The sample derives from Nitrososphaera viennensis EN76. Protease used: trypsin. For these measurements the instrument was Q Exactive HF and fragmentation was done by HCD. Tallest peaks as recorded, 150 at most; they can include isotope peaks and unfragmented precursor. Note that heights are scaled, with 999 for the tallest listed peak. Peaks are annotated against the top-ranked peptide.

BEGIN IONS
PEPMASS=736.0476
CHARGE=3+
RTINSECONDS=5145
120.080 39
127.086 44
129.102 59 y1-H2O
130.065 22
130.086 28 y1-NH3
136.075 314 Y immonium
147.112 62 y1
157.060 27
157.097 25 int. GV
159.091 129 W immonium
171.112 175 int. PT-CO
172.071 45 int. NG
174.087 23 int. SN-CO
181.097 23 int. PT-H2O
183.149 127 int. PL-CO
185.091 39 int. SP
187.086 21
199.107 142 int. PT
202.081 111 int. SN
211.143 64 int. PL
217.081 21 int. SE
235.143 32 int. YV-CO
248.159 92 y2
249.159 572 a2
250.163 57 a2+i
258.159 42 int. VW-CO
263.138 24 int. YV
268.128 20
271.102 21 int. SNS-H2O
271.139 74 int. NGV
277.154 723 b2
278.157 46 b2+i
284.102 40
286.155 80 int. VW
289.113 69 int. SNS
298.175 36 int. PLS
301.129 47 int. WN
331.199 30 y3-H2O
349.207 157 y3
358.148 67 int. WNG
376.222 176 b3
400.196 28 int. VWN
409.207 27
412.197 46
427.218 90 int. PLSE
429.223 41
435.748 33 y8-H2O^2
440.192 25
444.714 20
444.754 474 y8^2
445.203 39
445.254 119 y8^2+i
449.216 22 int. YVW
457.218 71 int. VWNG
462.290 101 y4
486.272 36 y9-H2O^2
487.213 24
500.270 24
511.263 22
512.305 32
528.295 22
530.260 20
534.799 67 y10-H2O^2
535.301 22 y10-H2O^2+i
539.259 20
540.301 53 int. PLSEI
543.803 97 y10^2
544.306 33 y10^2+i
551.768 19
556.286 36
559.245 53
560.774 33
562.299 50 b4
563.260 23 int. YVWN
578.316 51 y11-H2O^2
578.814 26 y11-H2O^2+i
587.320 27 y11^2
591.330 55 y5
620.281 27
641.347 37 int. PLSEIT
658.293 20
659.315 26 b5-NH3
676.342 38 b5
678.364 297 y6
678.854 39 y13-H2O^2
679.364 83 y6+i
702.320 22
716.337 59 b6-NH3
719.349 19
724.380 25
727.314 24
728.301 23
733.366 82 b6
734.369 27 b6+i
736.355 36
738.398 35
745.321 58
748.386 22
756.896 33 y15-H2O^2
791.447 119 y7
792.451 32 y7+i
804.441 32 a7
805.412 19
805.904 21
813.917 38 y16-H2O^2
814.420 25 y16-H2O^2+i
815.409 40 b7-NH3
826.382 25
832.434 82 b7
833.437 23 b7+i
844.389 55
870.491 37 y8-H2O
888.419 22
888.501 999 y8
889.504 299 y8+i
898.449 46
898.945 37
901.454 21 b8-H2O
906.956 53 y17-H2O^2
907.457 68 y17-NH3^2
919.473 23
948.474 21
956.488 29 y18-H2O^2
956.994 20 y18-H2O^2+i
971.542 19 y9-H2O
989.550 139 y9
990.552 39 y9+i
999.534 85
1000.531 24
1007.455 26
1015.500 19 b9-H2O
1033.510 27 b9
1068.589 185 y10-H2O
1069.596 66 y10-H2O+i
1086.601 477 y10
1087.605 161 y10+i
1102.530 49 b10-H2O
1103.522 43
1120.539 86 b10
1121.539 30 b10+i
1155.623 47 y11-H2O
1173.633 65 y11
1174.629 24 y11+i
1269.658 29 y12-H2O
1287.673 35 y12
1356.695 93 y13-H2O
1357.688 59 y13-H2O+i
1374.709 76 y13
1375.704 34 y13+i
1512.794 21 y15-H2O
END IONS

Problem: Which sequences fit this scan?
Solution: IYVWNGVSNSPTPLSEITTK (almost certain)